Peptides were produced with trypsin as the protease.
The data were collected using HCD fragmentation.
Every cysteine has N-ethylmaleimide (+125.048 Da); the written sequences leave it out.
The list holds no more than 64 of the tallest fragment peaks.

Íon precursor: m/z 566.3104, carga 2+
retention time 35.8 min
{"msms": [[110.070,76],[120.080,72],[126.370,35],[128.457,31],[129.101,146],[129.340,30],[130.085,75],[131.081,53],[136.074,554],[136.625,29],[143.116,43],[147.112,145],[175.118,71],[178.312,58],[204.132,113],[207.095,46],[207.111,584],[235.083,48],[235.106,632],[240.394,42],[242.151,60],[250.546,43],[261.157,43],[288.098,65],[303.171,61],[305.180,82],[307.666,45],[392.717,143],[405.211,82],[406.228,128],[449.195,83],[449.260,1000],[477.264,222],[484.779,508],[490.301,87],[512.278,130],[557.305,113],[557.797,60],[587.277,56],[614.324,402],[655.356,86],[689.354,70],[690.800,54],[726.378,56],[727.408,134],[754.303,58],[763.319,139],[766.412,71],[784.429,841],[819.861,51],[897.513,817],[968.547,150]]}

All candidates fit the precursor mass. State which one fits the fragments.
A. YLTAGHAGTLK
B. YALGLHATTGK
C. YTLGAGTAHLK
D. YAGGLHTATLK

YALGLHATTGK, listed as B. Matched b and y ion counts: 3 for A, 17 for B, 3 for C and 6 for D.

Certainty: very strong, 99%
Fragment annotation: 147.112 (y1 +K), 204.132 (y2 +G), 305.180 (y3 +T), 406.228 (y4 +T), 477.264 (y5 +A), 614.324 (y6 +H), 307.666 (y6^2), 727.408 (y7 +L), 784.429 (y8 +G), 392.717 (y8^2), 897.513 (y9 +L), 449.260 (y9^2), 968.547 (y10 +A), 484.779 (y10^2), 235.106 (b2 +YA), 405.211 (b4 +LG), 655.356 (b6 +LH), 129.101 (y1-H2O), 130.085 (y1-NH3), 766.412 (y8-H2O), 207.111 (a2), 557.305 (prec-H2O^2), 557.797 (prec-NH3^2), 242.151 (int(ALG)), 110.070 (imm H), 136.074 (imm Y)